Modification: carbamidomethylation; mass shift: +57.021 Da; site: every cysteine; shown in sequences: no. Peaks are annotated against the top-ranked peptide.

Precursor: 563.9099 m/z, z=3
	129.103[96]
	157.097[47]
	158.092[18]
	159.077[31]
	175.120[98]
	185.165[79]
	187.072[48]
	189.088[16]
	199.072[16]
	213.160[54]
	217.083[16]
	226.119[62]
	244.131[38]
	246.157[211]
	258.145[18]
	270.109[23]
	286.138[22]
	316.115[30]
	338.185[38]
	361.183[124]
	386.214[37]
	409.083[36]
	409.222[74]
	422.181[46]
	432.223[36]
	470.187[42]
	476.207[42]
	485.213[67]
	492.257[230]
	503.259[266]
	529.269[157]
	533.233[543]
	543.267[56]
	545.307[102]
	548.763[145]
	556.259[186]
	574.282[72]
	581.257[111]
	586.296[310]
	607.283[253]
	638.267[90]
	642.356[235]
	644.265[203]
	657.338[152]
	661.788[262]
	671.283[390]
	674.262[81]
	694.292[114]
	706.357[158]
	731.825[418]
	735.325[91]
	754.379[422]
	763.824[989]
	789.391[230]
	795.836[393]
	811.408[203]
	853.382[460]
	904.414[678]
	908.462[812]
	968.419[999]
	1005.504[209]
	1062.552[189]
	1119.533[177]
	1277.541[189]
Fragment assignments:
175.120,y1
338.185,y2
409.222,y3
556.259,y4
671.283,y5
638.267,y10 2+
795.836,y13 2+
157.097,b2
286.138,b3
158.092,y1-NH3
492.257,y4-CH4SO
607.283,y5-CH4SO
706.357,y6-CH4SO
968.419,y8-CH4SO
694.292,y11-NH3 2+
763.824,y13-CH4SO 2+
129.103,a2
258.145,a3
Peptide: VGEEDKDM(+15.99)VDM(+15.99)AYR, fairly confident, 90%
Theoretical neutral mass: 1688.7022 Da
Error: +3.4 ppm
Share of listed intensity explained: 35%
Bonds covered: 9 of 13
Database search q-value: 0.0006
Precursor neutral mass: 1688.708 Da
Residues the ladder does not order: D5-V9

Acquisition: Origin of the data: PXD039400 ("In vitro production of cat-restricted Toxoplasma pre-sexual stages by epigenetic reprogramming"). Species listed for the study: Homo sapiens and Toxoplasma gondii RH. Conditions of this sample: strain: RH AP2XII-1 mAID / AP2XI-2 mAID; material: infected human foreskin fibroblast cells; genotype: AP2XII-1 and AP2XI-2 conditional double knockdown (auxin-inducible degron); treatment: indole-3-acetic acid (AP2 depletion); time: 48 h; medium: DMEM with 10% fetal bovine serum. The proteins had been digested by trypsin. Mass spectrometer used: Q Exactive HF.